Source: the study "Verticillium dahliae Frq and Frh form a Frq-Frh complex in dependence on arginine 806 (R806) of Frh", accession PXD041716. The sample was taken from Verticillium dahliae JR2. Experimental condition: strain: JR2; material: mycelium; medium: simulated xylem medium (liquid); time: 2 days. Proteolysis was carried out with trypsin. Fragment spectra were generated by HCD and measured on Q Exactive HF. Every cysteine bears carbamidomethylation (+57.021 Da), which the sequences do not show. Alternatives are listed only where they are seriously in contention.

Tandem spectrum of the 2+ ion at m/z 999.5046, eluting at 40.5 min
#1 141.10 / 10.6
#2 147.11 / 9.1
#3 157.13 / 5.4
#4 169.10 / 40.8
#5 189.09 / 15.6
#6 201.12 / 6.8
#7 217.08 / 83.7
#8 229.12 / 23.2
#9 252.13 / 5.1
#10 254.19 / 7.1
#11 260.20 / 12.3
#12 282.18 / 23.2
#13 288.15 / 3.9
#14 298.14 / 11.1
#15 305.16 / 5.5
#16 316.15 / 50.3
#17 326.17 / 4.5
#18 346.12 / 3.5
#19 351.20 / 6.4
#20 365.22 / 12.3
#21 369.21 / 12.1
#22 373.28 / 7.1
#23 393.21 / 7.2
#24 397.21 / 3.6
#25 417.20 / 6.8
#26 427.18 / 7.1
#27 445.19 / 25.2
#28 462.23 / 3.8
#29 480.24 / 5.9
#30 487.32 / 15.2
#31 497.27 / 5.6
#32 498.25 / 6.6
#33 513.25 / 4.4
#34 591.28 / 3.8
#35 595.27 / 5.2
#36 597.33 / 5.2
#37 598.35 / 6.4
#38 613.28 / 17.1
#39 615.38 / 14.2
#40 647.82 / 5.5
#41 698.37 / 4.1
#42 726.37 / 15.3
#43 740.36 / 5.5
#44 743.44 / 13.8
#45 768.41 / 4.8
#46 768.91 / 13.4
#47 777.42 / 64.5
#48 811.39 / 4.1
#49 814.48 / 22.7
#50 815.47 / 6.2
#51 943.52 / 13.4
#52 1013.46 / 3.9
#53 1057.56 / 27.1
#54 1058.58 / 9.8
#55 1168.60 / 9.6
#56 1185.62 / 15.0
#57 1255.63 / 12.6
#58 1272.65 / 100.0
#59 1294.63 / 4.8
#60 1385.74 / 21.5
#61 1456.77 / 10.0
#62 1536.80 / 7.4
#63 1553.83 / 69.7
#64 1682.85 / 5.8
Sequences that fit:
#1 SEVEPAISQNEAQQNLLK: 90%
PTMs: none
Monoisotopic mass: 1997.0065 Da
Backbone bonds with an ion: 16 of 17
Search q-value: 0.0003
Measured neutral mass: 1996.995 Da
Residues the ladder does not order: S1-E2
Fragment annotation: 141.10 = internal PA-CO, 147.11 = y1, 169.10 = internal PA, 189.09 = a2, 201.12 = internal IS, 217.08 = b2, 229.12 = internal EV, 260.20 = y2, 282.18 = internal PAI, 288.15 = a3, 298.14 = b3-H2O, 316.15 = b3, 326.17 = internal VEP, 369.21 = internal PAIS, 373.28 = y3, 397.21 = internal VEPA, 417.20 = a4, 427.18 = b4-H2O, 445.19 = b4, 487.32 = y4, 497.27 = internal PAISQ, 595.27 = b6-H2O, 598.35 = y5-NH3, 613.28 = b6, 615.38 = y5, 698.37 = a7, 726.37 = b7, 743.44 = y6, 768.41 = y14-H2O^2, 768.91 = y14-NH3^2, 777.42 = y14^2, 814.48 = y7, 943.52 = y8, 1057.56 = y9, 1168.60 = y10-NH3, 1185.62 = y10, 1255.63 = y11-NH3, 1272.65 = y11, 1385.74 = y12, 1456.77 = y13, 1536.80 = y14-NH3, 1553.83 = y14